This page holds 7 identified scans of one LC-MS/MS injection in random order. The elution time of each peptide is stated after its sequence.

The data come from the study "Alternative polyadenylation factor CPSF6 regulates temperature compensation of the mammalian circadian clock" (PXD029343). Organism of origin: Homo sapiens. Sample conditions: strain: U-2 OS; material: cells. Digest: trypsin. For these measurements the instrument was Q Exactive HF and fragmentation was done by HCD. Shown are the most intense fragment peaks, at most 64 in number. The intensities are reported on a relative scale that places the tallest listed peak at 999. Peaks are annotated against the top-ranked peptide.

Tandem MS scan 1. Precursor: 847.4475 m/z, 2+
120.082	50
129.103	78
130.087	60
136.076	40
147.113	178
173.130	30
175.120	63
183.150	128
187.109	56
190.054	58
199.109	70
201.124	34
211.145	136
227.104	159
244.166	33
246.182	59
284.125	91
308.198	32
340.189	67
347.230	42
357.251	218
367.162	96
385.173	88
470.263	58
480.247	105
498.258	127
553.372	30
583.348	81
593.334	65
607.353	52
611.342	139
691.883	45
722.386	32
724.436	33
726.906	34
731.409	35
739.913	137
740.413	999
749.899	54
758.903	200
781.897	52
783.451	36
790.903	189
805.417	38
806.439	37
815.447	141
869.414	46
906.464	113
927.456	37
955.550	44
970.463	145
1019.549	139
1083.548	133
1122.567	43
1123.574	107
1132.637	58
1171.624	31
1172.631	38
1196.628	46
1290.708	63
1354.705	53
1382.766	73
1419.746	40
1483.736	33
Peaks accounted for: [(147.113, "y1"), (246.182, "y2"), (347.230, "y3"), (607.353, "y5"), (722.386, "y6"), (869.414, "y7"), (970.463, "y8"), (1083.548, "y9"), (1196.628, "y10"), (1354.705, "y12"), (1483.736, "y13"), (790.903, "y14(2+)"), (211.145, "b2"), (340.189, "b3"), (498.258, "b5"), (611.342, "b6"), (129.103, "y1-H2O"), (130.087, "y1-NH3"), (805.417, "y7-CH4SO"), (906.464, "y8-CH4SO"), (1019.549, "y9-CH4SO"), (1132.637, "y10-CH4SO"), (1290.708, "y12-CH4SO"), (1419.746, "y13-CH4SO"), (758.903, "y14-CH4SO(2+)"), (781.897, "y14-H2O(2+)"), (480.247, "b5-H2O"), (593.334, "b6-H2O"), (183.150, "a2"), (470.263, "a5"), (583.348, "a6"), (815.447, "p-CH4SO(2+)"), (284.125, "int. PEG"), (385.173, "int. PEGT")]
Shortlist:
1) IPEGTILTM[Oxidation]DM[Oxidation]LTVK (prob. 99%)
Eluted at 68.8 min

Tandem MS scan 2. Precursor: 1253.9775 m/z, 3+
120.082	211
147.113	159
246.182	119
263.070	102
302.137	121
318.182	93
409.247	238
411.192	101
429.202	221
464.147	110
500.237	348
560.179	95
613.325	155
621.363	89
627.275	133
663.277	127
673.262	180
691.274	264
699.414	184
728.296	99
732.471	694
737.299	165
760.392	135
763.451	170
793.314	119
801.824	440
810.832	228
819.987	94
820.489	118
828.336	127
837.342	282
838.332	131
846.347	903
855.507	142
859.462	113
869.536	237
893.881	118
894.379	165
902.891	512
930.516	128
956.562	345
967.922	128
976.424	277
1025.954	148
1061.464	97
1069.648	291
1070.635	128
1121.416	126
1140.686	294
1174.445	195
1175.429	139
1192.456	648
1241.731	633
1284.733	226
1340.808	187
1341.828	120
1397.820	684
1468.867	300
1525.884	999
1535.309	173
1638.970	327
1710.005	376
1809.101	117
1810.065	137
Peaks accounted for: [(147.113, "y1"), (246.182, "y2"), (409.247, "y3"), (732.471, "y6"), (869.536, "y7"), (956.562, "y8"), (1069.648, "y9"), (1140.686, "y10"), (1241.731, "y11"), (621.363, "y11(2+)"), (1340.808, "y12"), (1397.820, "y13"), (699.414, "y13(2+)"), (1468.867, "y14"), (1525.884, "y15"), (763.451, "y15(2+)"), (1638.970, "y16"), (819.987, "y16(2+)"), (1710.005, "y17"), (855.507, "y17(2+)"), (1070.635, "y21(2+)"), (1284.733, "y25(2+)"), (1535.309, "y31(2+)"), (263.070, "b2"), (464.147, "b5"), (691.274, "b8"), (1121.416, "b13"), (1192.456, "b14"), (560.179, "b7-H2O"), (627.275, "b8-CH4SO"), (673.262, "b8-H2O"), (1174.445, "b14-H2O"), (1175.429, "b14-NH3"), (663.277, "a8"), (302.137, "int. TEA"), (318.182, "int. FVA"), (429.202, "int. PTTE"), (500.237, "int. PTTEA"), (613.325, "int. PTTEAL"), (120.082, "F immonium"), (820.489, "y16(2+) 13C")]
Shortlist:
1) M[Oxidation]DGGSGGLGSGDNAPTTEALFVALGAGVTALSHPLLYVK (prob. 99%)
Eluted at 103.6 min

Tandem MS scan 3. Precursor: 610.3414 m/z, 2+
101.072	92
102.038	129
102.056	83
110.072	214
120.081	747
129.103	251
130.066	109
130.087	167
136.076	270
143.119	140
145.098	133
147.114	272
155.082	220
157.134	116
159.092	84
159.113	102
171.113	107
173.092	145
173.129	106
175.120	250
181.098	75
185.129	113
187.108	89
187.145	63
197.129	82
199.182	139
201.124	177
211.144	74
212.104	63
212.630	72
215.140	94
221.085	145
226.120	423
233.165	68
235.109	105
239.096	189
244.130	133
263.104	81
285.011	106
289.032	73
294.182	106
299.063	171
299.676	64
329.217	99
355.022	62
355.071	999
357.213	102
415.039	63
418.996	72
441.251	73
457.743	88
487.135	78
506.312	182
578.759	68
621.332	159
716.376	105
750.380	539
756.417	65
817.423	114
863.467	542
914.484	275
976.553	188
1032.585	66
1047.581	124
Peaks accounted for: [(175.120, "y1"), (506.312, "y4"), (621.332, "y5"), (750.380, "y6"), (863.467, "y7"), (976.553, "y8"), (1047.581, "y9"), (173.092, "b2"), (244.130, "b3"), (357.213, "b4"), (155.082, "b2-H2O"), (226.120, "b3-H2O"), (145.098, "a2"), (329.217, "a4"), (102.056, "E immonium"), (120.081, "F immonium")]
Shortlist:
1) ATALIEDIFAR (prob. 99%)
Eluted at 87.9 min

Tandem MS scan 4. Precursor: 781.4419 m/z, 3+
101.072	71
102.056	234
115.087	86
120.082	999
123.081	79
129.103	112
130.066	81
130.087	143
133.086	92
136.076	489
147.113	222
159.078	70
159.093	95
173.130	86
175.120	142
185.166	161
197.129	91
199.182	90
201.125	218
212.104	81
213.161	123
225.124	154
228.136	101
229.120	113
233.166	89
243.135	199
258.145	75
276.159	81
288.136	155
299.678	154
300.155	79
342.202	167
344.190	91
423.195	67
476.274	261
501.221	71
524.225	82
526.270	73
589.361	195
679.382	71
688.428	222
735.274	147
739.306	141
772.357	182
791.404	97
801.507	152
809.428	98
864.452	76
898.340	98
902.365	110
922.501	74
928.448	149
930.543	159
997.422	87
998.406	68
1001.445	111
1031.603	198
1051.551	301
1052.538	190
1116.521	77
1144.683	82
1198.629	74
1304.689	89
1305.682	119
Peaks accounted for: [(147.113, "y1"), (276.159, "y2"), (476.274, "y4"), (589.361, "y5"), (688.428, "y6"), (801.507, "y7"), (930.543, "y8"), (1031.603, "y9"), (1144.683, "y10"), (212.104, "b2"), (809.428, "b8"), (922.501, "b9"), (1051.551, "b10"), (1198.629, "b11"), (129.103, "y1-H2O"), (130.087, "y1-NH3"), (258.145, "y2-H2O"), (130.066, "y2-NH3(2+)"), (791.404, "b8-H2O"), (342.202, "int. ELV"), (102.056, "E immonium"), (120.082, "F immonium")]
Shortlist:
1) NPPVNSLSLEFLTELVISLEK (prob. 99%)
Eluted at 104.3 min

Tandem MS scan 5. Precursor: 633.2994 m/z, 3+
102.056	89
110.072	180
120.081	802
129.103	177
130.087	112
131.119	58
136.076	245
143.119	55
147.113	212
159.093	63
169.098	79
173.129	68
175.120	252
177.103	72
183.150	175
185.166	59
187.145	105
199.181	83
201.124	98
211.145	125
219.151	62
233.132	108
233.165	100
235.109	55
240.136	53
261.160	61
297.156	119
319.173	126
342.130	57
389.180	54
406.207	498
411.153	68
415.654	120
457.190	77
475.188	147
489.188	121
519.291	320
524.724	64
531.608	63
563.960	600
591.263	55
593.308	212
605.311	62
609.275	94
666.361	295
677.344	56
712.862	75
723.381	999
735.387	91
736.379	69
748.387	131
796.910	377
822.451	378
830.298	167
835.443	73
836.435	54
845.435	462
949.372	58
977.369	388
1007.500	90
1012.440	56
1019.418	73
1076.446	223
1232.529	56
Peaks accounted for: [(175.120, "y1"), (319.173, "y3"), (406.207, "y4"), (519.291, "y5"), (666.361, "y6"), (723.381, "y7"), (822.451, "y8"), (830.298, "b7"), (415.654, "b7(2+)"), (977.369, "b8"), (489.188, "b8(2+)"), (1076.446, "b9"), (1232.529, "b11"), (389.180, "y4-NH3"), (342.130, "b6-H2O(2+)"), (1012.440, "b9-CH4SO"), (949.372, "a8"), (173.129, "int. IS-CO"), (201.124, "int. IS"), (233.165, "int. FI-CO"), (261.160, "int. FI"), (102.056, "E immonium"), (110.072, "H immonium"), (120.081, "F immonium")]
Shortlist:
1) M[Oxidation]AEEHSEFVVGFISGSR (prob. 99%)
Eluted at 67.6 min

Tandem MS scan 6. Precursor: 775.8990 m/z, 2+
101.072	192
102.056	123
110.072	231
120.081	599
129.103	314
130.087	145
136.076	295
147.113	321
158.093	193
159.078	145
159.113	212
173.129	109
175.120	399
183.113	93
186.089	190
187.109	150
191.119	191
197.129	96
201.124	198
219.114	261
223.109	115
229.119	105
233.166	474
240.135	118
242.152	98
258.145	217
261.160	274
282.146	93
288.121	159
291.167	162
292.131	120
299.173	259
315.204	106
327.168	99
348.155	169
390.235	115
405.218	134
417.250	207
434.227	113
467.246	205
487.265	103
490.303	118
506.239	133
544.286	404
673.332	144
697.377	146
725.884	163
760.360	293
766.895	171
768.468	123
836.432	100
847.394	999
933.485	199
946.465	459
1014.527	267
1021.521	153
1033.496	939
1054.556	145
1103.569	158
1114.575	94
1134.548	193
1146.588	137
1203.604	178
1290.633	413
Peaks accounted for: [(175.120, "y1"), (487.265, "y4"), (544.286, "y5"), (673.332, "y6"), (760.360, "y7"), (847.394, "y8"), (946.465, "y9"), (1033.496, "y10"), (1146.588, "y11"), (1203.604, "y12"), (1290.633, "y13"), (261.160, "b2"), (405.218, "b4"), (158.093, "y1-NH3"), (233.166, "a2"), (766.895, "p-H2O(2+)"), (159.113, "int. SV-CO"), (173.129, "int. LS-CO"), (183.113, "int. LS-H2O"), (187.109, "int. SV"), (201.124, "int. LS"), (240.135, "int. SGL-H2O"), (258.145, "int. SGL"), (292.131, "int. FSG"), (101.072, "Q immonium"), (102.056, "E immonium"), (120.081, "F immonium")]
Shortlist:
1) LFSGLSVSSEGPSQR (prob. 99%)
Eluted at 57.1 min

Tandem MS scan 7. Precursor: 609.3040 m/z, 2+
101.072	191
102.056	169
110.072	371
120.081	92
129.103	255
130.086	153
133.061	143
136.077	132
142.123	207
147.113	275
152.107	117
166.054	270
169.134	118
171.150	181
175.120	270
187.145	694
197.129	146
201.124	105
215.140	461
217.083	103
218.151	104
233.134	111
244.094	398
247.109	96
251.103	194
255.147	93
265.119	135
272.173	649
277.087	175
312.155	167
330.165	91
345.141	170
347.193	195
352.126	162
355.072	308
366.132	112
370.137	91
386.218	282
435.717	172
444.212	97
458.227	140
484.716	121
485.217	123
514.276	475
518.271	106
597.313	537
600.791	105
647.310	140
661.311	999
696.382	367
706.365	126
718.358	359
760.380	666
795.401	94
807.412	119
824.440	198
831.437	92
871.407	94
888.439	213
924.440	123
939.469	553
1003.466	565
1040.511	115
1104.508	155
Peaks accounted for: [(175.120, "y1"), (272.173, "y2"), (386.218, "y3"), (514.276, "y4"), (661.311, "y5"), (760.380, "y6"), (888.439, "y7"), (1003.466, "y8"), (1104.508, "y9"), (215.140, "b2"), (330.165, "b3"), (458.227, "b4"), (255.147, "y2-NH3"), (597.313, "y5-CH4SO"), (696.382, "y6-CH4SO"), (824.440, "y7-CH4SO"), (871.407, "y7-NH3"), (939.469, "y8-CH4SO"), (1040.511, "y9-CH4SO"), (197.129, "b2-H2O"), (312.155, "b3-H2O"), (187.145, "a2"), (600.791, "p-NH3(2+)"), (217.083, "int. TD"), (345.141, "int. TDQ"), (444.212, "int. TDQV"), (101.072, "Q immonium")]
Shortlist:
1) LTDQVM[Oxidation]QNPR (prob. 99%)
Further peaks fit a co-eluting peptide: EGGGSLAEYHAK (2+, m/z 609.79): y1 147.113, y2 218.151, b3 244.094, y4 518.271, y6 718.358, y7 831.437
Eluted at 16.8 min